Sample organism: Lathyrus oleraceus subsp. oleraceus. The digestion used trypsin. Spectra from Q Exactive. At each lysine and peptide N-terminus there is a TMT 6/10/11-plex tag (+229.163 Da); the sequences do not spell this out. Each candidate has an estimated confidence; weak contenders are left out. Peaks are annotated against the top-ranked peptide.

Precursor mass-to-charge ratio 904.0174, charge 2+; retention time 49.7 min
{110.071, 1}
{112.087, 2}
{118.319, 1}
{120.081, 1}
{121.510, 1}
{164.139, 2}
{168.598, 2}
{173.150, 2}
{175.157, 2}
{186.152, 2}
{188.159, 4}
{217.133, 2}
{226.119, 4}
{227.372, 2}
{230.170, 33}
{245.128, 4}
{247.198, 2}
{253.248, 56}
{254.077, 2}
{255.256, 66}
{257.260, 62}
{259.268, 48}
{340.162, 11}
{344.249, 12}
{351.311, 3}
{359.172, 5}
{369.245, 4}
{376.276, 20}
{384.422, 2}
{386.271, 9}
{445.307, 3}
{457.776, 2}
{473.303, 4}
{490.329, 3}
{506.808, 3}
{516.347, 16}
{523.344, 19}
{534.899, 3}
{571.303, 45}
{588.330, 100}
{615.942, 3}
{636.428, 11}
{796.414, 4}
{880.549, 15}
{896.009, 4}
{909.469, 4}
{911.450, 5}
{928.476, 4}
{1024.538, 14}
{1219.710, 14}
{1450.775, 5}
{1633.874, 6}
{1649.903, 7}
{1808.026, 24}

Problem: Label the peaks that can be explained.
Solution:
376.276 → y1
523.344 → y2
636.428 → y3
880.549 → y5
1219.710 → y8
386.271 → b1
473.303 → b2
588.330 → b3
1024.538 → b7
571.303 → b3-NH3
796.414 → b5-NH3
909.469 → b6-H2O
445.307 → a2
340.162 → PQN internal
359.172 → NPF internal
112.087 → R-NH3 immonium
120.081 → F immonium
230.170 → intact tag

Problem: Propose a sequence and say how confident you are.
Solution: RSDPQNPFIFK (confidence 99%)